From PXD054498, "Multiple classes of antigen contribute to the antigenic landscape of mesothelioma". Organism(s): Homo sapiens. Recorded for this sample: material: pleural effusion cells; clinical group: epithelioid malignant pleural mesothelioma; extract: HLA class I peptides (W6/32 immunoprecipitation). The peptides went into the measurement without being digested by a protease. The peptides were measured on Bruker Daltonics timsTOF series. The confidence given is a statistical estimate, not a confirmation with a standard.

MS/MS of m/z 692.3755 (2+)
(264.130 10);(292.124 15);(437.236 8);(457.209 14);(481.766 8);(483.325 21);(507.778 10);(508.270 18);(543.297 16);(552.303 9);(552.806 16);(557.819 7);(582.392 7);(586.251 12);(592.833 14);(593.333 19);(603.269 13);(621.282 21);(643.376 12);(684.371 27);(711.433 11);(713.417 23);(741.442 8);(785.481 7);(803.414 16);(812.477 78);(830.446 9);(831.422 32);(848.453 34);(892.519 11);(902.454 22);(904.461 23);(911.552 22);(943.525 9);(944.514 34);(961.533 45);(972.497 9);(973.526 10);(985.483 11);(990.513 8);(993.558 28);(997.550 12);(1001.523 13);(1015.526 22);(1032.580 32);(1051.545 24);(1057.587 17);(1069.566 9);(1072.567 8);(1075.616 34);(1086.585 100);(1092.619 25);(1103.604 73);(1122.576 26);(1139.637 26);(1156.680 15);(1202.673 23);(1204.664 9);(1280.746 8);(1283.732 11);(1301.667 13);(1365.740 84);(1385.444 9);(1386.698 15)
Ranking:
* QYVTEKVLAAVY (prob. 99%)
Modifications: none
Backbone bonds with an ion: 9 of 11
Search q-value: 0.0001
Neutral mass: 1382.736 Da
Order not fixed by the main ion series: Q1-Y2, K6-V7
Fragment ions: 892.519 -> y(8); 993.558 -> y(9); 1092.619 -> y(10); 292.124 -> b(2); 621.282 -> b(5); 848.453 -> b(7); 961.533 -> b(8); 1032.580 -> b(9); 1103.604 -> b(10); 552.303 -> b(10) 2+; 1202.673 -> b(11); 1075.616 -> y(10)-NH3; 603.269 -> b(5)-H2O; 830.446 -> b(7)-H2O; 831.422 -> b(7)-NH3; 943.525 -> b(8)-H2O; 944.514 -> b(8)-NH3; 1015.526 -> b(9)-NH3; 507.778 -> b(9)-H2O 2+; 508.270 -> b(9)-NH3 2+; 1086.585 -> b(10)-NH3; 543.297 -> b(10)-H2O 2+; 592.833 -> b(11)-H2O 2+; 593.333 -> b(11)-NH3 2+; 264.130 -> a(2)